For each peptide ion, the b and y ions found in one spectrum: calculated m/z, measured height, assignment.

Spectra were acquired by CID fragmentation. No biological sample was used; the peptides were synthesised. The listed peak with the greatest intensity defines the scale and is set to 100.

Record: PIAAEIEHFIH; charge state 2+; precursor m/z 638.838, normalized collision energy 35
211.144 [10](b2)  269.161 [8](y2)  282.181 [16](b3)  353.218 [10](b4)  398.211 [5](y6²⁺)
416.229 [14](y3)  431.227 [6](b8²⁺)  462.732 [3](y7²⁺)  482.261 [22](b5)  498.251 [14](y8²⁺)
504.761 [13](b9²⁺)  533.769 [84](y9²⁺)  553.288 [30](y4)  561.303 [6](b10²⁺)  590.311 [12](y10²⁺)
595.345 [20](b6)  682.331 [27](y5)  724.388 [14](b7)  795.415 [36](y6)  861.446 [20](b8)
924.457 [28](y7)  995.495 [30](y8)  1008.515 [18](b9)  1066.532 [64](y9)  1121.599 [100](b10)
1179.616 [3](y10)

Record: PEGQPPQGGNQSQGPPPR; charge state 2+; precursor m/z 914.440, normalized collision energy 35
412.183 [5](b4)  466.277 [3](y4)  509.235 [2](b5)  523.299 [6](y5)  651.357 [2](y6)
660.326 [5](y13²⁺)  708.853 [100](y14²⁺)  734.347 [4](b7)  738.389 [4](y7)  772.882 [2](y15²⁺)
791.368 [4](b8)  801.393 [4](y16²⁺)  848.390 [3](b9)  865.914 [5](y17²⁺)  866.448 [5](y8)
962.433 [2](b10)  980.491 [2](y9)  1037.512 [3](y10)  1090.491 [2](b11)  1094.534 [8](y11)
1177.523 [1](b12)  1222.592 [1](y12)  1305.582 [3](b13)  1319.645 [8](y13)  1362.603 [2](b14)
1416.698 [29](y14)

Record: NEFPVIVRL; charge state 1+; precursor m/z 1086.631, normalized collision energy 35
391.161 [5](b3)  500.355 [2](y4)  587.282 [2](b5)  696.477 [9](y6)  700.366 [4](b6)
799.435 [3](b7)  843.545 [100](y7)  955.536 [19](b8)  972.588 [5](y8)

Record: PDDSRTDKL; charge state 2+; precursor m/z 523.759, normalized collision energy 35
213.087 [5](b2)  260.197 [11](y2)  328.114 [11](b3)  360.206 [8](y6²⁺)  394.164 [8](b7²⁺)
415.146 [2](b4)  417.719 [28](y7²⁺)  458.212 [100](b8²⁺)  475.233 [8](y8²⁺)  476.271 [3](y4)
571.247 [2](b5)  672.295 [2](b6)  719.405 [15](y6)  787.322 [28](b7)  834.432 [11](y7)
915.417 [5](b8)  949.458 [5](y8)

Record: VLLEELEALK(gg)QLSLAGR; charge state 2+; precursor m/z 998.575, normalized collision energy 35
303.178 [17](y3)  326.244 [2](b3)  416.262 [31](y4)  455.286 [6](b4)  503.294 [85](y5)
550.333 [2](y9²⁺)  584.329 [10](b5)  585.851 [1](y10²⁺)  616.378 [43](y6)  626.861 [1](b10²⁺)
650.373 [1](y11²⁺)  690.890 [3](b11²⁺)  697.413 [13](b6)  706.915 [2](y12²⁺)  744.436 [100](y7)
747.432 [2](b12²⁺)  771.436 [5](y13²⁺)  826.456 [20](b7)  835.957 [9](y14²⁺)  847.490 [2](b14²⁺)
892.499 [22](y15²⁺)  897.493 [55](b8)  911.520 [15](b16²⁺)  949.041 [5](y16²⁺)  986.574 [76](y8)
1010.577 [40](b9)  1099.658 [61](y9)  1170.695 [82](y10)  1252.715 [19](b10)  1299.738 [47](y11)
1380.773 [11](b11)  1412.822 [19](y12)  1493.857 [41](b12)  1541.865 [10](y13)  1580.889 [23](b13)
1670.907 [2](y14)  1693.974 [24](b14)  1765.011 [22](b15)  1783.991 [1](y15)  1822.032 [4](b16)

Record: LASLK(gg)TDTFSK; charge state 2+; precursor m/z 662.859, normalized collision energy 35
234.145 [4](y2)  272.160 [5](b3)  381.213 [6](y3)  385.245 [1](b4)  470.740 [22](y7²⁺)
482.261 [20](y4)  527.282 [20](y8²⁺)  570.798 [100](y9²⁺)  597.288 [23](y5)  606.317 [25](y10²⁺)
627.382 [23](b5)  698.336 [55](y6)  728.430 [5](b6)  843.457 [10](b7)  940.473 [40](y7)
944.505 [4](b8)  1053.557 [8](y8)  1091.573 [6](b9)  1140.589 [15](y9)  1178.605 [5](b10)
1211.627 [1](y10)

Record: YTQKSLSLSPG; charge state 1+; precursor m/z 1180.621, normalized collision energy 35
521.272 [2](b4)  608.304 [3](b5)  721.388 [8](b6)  788.451 [2](y8)  808.420 [11](b7)
921.504 [38](b8)  1008.536 [100](b9)  1105.589 [4](b10)

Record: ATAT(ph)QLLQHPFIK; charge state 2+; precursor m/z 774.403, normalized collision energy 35
244.129 [2](b3)  260.197 [3](y2)  385.221 [5](y6²⁺)  407.265 [10](y3)  425.143 [3](b4)
441.763 [3](y7²⁺)  498.305 [1](y8²⁺)  504.318 [70](y4)  553.202 [6](b5)  562.335 [10](y9²⁺)
571.274 [4](b10²⁺)  641.377 [100](y5)  644.808 [9](b11²⁺)  652.842 [14](y10²⁺)  666.286 [11](b6)
688.360 [7](y11²⁺)  701.350 [9](b12²⁺)  738.884 [8](y12²⁺)  779.370 [3](b7)  882.520 [42](y7)
907.428 [5](b8)  995.604 [20](y8)  1044.487 [27](b9)  1123.662 [12](y9)  1288.609 [4](b11)
1304.676 [5](y10)  1401.693 [9](b12)

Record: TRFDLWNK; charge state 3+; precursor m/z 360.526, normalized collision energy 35
129.582 [5](b2²⁺)  147.113 [3](y1)  224.121 [19](y3²⁺)  258.156 [13](b2)  261.156 [45](y2)
280.663 [16](y4²⁺)  317.171 [51](b5²⁺)  338.177 [4](y5²⁺)  405.224 [3](b3)  410.211 [13](b6²⁺)
411.711 [15](y6²⁺)  447.235 [100](y3)  467.233 [2](b7²⁺)  489.761 [3](y7²⁺)  520.251 [41](b4)
560.319 [9](y4)  633.336 [13](b5)